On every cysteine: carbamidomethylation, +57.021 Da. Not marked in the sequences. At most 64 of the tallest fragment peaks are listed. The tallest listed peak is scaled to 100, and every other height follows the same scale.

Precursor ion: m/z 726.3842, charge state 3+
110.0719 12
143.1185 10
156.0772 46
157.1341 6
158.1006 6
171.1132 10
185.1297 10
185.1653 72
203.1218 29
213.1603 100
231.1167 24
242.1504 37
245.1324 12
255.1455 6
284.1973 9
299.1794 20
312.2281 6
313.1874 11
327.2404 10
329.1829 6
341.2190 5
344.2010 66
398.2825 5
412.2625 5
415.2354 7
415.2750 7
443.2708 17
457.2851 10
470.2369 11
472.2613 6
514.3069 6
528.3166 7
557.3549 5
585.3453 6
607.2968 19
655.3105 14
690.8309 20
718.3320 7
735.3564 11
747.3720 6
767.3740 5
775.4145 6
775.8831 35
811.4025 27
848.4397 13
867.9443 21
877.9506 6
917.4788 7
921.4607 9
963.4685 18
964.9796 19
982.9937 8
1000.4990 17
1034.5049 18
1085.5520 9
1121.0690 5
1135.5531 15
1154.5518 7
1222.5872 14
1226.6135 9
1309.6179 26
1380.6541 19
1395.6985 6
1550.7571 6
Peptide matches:
1. VLMVLAGLASSTADIQHNTVH: almost certain
Modifications: none
Matched intensity: 83%
Bond coverage: 18 of 20
Neutral mass: 2176.131 Da
Order not shown by the fragments: V1-L2, N18-T19
Assignments: 213.1603 b2 | 185.1653 a2 | 344.2010 b3 | 156.0772 y1 | 242.1504 internal IQ | 775.8831 y15(2+) | 203.1218 internal MV-CO | 811.4025 y16(2+) | 1309.6179 y12 | 231.1167 internal MV | 867.9443 y17(2+) | 690.8309 y13(2+) | 1380.6541 y13 | 607.2968 y5 | 963.4685 y8 | 1034.5049 y9 | 443.2708 b4 | 1135.5531 y10 | 655.3105 y12(2+) | 1222.5872 y11 | 848.4397 y7 | 245.1324 internal LM | 110.0719 immonium H | 735.3564 y6 | 470.2369 y4 | 313.1874 internal AGLA | 143.1185 internal GL-CO | 185.1297 internal LA | 457.2851 internal LMVL | 171.1132 internal GL | 284.1973 internal VLA | 982.9937 y19(2+) | 718.3320 y6-NH3 | 917.4788 y18(2+) | 415.2750 a4 | 415.2354 internal MVLA | 157.1341 internal LA-CO | 747.3720 y14(2+) | 255.1455 y2 | 1550.7571 y15 | 329.1829 internal GLAS | 341.2190 internal VLAG | 767.3740 y15-NH3(2+)

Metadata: The biological material was derived from Homo sapiens. Fragmented using HCD.